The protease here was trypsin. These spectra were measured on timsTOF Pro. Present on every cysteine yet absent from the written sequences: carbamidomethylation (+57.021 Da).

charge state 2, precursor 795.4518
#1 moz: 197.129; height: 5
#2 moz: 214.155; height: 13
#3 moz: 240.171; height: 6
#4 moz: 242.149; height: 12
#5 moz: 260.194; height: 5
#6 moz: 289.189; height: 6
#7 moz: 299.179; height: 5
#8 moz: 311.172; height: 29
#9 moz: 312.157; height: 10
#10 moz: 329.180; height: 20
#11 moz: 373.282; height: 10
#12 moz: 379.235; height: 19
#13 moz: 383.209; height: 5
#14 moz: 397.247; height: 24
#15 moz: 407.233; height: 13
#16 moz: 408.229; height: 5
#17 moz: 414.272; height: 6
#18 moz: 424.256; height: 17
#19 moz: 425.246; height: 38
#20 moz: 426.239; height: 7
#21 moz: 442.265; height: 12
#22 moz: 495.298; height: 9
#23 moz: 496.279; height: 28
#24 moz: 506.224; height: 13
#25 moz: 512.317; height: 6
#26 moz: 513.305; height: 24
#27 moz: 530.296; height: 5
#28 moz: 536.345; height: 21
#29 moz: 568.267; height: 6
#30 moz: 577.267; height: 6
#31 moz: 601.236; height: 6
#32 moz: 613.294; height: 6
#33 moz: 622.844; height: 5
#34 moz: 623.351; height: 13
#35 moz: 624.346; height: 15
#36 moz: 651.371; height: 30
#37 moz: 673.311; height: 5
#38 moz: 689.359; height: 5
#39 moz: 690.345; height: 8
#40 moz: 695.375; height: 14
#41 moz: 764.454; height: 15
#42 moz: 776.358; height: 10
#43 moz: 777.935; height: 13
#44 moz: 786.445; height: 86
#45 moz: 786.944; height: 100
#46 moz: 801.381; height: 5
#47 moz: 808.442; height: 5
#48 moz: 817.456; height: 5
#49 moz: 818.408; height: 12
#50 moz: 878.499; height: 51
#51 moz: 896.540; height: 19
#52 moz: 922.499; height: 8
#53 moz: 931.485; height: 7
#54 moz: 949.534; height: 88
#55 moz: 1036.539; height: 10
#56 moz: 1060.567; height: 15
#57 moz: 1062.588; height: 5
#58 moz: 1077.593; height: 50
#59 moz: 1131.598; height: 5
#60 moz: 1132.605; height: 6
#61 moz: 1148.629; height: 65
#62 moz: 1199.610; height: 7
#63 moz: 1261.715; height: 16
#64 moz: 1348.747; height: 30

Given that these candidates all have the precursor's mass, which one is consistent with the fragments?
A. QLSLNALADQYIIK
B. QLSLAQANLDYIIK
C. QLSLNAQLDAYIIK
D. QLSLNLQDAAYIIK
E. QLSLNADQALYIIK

Answer: B

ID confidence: 99%
Fragment matches: a2 214.16, b2 242.15, y2 260.19, b3-H2O 311.17, b3-NH3 312.16, b3 329.18, y3 373.28, a4 414.27, b4-H2O 424.26, b4 442.27, b5-NH3 496.28, internal NLDY 506.22, b5 513.31, y9-H2O^2+ 530.30, y4 536.35, y11-NH3^2+ 622.84, b6-H2O 623.35, y5 651.37, b7-NH3 695.38, y6 764.45, p-H2O^2+ 786.45, p-H2O^2+ isotope 786.94, y7 878.50, b9-NH3 922.50, y8 949.53, b10-H2O 1036.54, y9-NH3 1060.57, y9 1077.59, y10-NH3 1131.60, y10-NH3 isotope 1132.61, y10 1148.63, b11-H2O 1199.61, y11 1261.72, y12 1348.75